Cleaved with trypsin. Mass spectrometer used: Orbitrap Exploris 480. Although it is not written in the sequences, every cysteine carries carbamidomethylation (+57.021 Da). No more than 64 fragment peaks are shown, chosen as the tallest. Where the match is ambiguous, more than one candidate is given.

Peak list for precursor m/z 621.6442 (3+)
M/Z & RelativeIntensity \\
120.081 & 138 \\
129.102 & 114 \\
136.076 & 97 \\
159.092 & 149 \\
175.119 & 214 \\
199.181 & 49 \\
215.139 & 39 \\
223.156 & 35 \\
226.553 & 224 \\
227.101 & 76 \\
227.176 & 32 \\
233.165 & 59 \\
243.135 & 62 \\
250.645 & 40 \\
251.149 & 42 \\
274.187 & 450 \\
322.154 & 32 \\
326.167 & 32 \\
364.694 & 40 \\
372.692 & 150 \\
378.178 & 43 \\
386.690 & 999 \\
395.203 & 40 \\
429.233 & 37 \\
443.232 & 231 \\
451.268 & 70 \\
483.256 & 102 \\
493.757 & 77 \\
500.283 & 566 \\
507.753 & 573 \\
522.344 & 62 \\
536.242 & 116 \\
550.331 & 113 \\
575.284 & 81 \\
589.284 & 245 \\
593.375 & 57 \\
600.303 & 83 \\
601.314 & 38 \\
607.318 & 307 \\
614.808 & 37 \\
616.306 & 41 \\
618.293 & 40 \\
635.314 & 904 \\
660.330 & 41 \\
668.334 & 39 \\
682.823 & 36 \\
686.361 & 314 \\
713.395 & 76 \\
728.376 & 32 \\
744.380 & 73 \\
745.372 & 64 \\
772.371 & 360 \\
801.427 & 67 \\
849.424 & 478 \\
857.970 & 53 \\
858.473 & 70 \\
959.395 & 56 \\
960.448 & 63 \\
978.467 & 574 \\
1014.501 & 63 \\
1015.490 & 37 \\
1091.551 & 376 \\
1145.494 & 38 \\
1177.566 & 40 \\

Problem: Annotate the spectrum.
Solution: y(1) +R at 175.12 | y(2) +V at 274.19 | y(4) +PE at 500.28 | y(4)++ at 250.65 | y(5) +W at 686.36 | y(6) +Y at 849.42 | y(7) +E at 978.47 | y(8) +L at 1091.55 | y(9)++ +H at 614.81 | b(4) at 536.24 | b(5) +V at 635.31 | b(6) +H at 772.37 | b(6)++ at 386.69 | b(7)++ +L at 443.23 | b(8) +E at 1014.50 | b(8)++ at 507.75 | b(9) +Y at 1177.57 | b(9)++ at 589.28 | y(4)-NH3 at 483.26 | y(7)-H2O at 960.45 | b(5)-NH3 at 618.29 | b(6)-NH3++ at 378.18 | a(5) at 607.32 | a(6) at 744.38 | LE-CO internal at 215.14 | HL-CO internal at 223.16 | PE internal at 227.10 | LE internal at 243.14 | HL internal at 251.15 | immonium Y at 136.08 | immonium W at 159.09

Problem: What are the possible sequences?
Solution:
- RYESVHLEYWPEVR [secure]

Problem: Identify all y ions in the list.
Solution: y1, y2, y4, y5, y6, y7, y8 and y9.